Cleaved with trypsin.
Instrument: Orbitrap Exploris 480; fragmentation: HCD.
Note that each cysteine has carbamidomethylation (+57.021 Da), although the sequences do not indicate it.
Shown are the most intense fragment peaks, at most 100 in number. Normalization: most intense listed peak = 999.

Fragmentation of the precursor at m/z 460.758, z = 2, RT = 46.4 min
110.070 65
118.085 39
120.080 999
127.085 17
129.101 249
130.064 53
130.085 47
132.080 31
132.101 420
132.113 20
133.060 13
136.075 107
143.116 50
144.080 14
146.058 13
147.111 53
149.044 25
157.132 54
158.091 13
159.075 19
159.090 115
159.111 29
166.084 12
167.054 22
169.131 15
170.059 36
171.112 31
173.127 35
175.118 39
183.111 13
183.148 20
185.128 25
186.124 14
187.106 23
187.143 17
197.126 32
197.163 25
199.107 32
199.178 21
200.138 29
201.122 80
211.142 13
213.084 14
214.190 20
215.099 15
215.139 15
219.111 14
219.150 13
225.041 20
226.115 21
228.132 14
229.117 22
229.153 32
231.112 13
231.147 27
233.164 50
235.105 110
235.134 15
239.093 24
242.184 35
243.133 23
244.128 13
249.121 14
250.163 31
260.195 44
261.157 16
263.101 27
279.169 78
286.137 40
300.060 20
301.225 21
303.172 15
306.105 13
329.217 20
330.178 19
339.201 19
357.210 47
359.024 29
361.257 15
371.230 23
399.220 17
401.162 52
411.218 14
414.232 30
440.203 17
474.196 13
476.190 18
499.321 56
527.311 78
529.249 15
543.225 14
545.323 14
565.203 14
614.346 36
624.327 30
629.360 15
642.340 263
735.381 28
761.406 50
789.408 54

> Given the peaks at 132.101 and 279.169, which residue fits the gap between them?
The residue matching the gap of 147.068 is phenylalanine (F), residue mass 147.068.

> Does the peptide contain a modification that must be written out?
No, there is none to report.

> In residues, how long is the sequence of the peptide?
Peptide length = 8 residues.

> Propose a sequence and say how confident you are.
- KLDGIDFL	firm, 98%

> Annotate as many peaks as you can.
  132.101 y1
  279.169 y2
  242.184 b2
  357.210 b3
  414.232 b4
  527.311 b5
  642.340 b6
  789.408 b7
  261.157 y2-18
  339.201 b3-18
  199.107 b4-17(2+)
  624.327 b6-18
  214.190 a2
  329.217 a3
  499.321 a5
  614.346 a6
  143.116 internal GI-28
  171.112 internal GI
  201.122 internal LD-28
  229.117 internal LD
  235.105 internal DF-28
  263.101 internal DF
  286.137 internal LDG
  399.220 internal LDGI
  401.162 internal DGID
  120.080 F immonium

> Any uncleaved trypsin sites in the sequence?
1 skipped, after K1.